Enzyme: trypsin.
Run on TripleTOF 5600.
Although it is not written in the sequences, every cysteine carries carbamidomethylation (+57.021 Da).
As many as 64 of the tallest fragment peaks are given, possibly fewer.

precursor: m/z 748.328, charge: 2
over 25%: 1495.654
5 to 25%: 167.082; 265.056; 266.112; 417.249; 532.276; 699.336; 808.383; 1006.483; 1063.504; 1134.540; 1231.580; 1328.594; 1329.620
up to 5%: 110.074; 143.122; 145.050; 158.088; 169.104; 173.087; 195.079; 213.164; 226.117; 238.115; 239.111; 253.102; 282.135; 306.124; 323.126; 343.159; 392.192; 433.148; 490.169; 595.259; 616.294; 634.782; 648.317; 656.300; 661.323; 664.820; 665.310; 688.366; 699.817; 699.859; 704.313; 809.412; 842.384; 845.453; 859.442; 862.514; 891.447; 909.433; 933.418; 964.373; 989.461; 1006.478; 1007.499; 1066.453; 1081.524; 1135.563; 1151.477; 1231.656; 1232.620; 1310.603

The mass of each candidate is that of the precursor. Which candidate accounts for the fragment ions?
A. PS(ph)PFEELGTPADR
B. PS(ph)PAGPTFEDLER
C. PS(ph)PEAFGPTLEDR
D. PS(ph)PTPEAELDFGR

B, peptide PS(ph)PAGPTFEDLER. Matched b and y ions: 4 for A, 14 for B, 6 for C and 4 for D.

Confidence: high
Ion assignments:
417.249	y3
532.276	y4
661.323	y5
808.383	y6
909.433	y7
1006.483	y8
1063.504	y9
1134.540	y10
1231.580	y11
616.294	y11^2+
265.056	b2
433.148	b4
490.169	b5
964.373	b9
989.461	y8-NH3
167.082	b2-H3PO4
392.192	b5-H3PO4
699.336	prec-H3PO4^2+
1495.654	prec
226.117	PAG internal